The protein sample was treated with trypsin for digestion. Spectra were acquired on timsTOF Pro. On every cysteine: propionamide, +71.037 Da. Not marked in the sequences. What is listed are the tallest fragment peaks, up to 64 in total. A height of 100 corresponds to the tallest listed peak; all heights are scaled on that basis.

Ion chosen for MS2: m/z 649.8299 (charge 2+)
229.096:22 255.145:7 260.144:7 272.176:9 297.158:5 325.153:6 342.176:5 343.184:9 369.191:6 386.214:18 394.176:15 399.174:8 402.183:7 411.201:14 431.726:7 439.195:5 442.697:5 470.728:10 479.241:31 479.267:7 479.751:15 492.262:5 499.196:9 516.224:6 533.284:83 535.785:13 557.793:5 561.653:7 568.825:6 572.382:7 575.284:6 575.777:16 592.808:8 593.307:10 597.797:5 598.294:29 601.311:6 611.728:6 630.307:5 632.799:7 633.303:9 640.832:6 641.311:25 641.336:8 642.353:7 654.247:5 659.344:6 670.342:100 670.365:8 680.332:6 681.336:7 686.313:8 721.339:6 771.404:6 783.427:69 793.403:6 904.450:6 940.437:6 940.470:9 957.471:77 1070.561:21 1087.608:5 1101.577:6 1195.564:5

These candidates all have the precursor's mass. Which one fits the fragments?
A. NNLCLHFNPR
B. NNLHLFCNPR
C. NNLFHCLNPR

A fits best. The b and y ion matches total 13 for A, 9 for B and 9 for C.

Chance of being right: 99%
Peak annotations: 229.10 is b2; 255.15 is y2-NH3; 272.18 is y2; 325.15 is b3-NH3; 342.18 is b3; 369.19 is y3-NH3; 386.21 is y3; 402.18 is NLC internal; 470.73 is y7-NH3++; 479.24 is y7++; 499.20 is b4-NH3; 516.22 is b4; 533.28 is y4; 535.79 is y8++; 592.81 is y9++; 593.31 is y9++ M+1; 640.83 is prec-H2O++; 641.31 is prec-NH3++; 641.34 is prec-H2O++ M+1; 670.34 is y5; 783.43 is y6; 940.44 is y7-NH3; 957.47 is y7; 1070.56 is y8